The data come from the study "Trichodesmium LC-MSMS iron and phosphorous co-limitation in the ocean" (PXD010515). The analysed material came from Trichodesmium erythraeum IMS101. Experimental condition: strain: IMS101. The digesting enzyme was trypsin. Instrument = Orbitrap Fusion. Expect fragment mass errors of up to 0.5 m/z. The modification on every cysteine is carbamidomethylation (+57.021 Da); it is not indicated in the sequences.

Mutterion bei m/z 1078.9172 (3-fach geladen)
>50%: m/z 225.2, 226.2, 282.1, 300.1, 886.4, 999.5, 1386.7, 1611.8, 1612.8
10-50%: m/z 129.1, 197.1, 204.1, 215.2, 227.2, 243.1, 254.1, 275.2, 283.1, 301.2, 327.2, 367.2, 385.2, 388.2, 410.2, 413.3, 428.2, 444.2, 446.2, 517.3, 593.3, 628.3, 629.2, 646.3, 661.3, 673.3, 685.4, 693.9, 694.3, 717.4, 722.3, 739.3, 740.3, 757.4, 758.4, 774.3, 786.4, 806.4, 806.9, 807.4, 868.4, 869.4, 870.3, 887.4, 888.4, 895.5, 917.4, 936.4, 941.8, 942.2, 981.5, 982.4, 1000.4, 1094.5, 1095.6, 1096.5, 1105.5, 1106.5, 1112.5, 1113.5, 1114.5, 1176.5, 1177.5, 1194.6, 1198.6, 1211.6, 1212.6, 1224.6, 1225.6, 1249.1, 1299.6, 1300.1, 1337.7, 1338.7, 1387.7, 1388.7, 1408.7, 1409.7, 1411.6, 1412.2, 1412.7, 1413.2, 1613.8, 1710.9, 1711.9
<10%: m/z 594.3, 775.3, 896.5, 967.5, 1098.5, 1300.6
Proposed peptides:
#1 EIGLPQTTAEEEILVPKPLASTSIAEEIAGK (very high)
Chemical formula: C143H240N34O50
Theoretical neutral mass: 3233.7283 Da
Source protein: DUF3134 domain-containing protein (Tery_4590, Q10W08)
Species: Trichodesmium erythraeum
Peak identities:
129.1 → y(1)-H2O+
204.1 → y(2)+
215.2 → a(2)+
243.1 → b(2)+
275.2 → y(3)+
282.1 → b(3)-H2O+
300.1 → b(3)+
388.2 → y(4)+
413.3 → b(4)+
517.3 → y(5)+
628.3 → y(6)-H2O+
646.3 → y(6)+
693.9 → y(14)++
717.4 → y(7)+
722.3 → b(7)-NH3+
739.3 → b(7)+
758.4 → y(15)++
806.4 → y(16)++
917.4 → y(9)+
1098.5 → y(21)++
1105.5 → y(11)+
1106.5 → y(11)+ isotope
1176.5 → y(12)+
1198.6 → y(23)++
1249.1 → y(24)++
1299.6 → y(25)++
1386.7 → y(14)+
1387.7 → y(14)+ isotope
1412.2 → y(27)++
1611.8 → y(16)+
1612.8 → y(16)+ isotope
1710.9 → y(17)+
1711.9 → y(17)+ isotope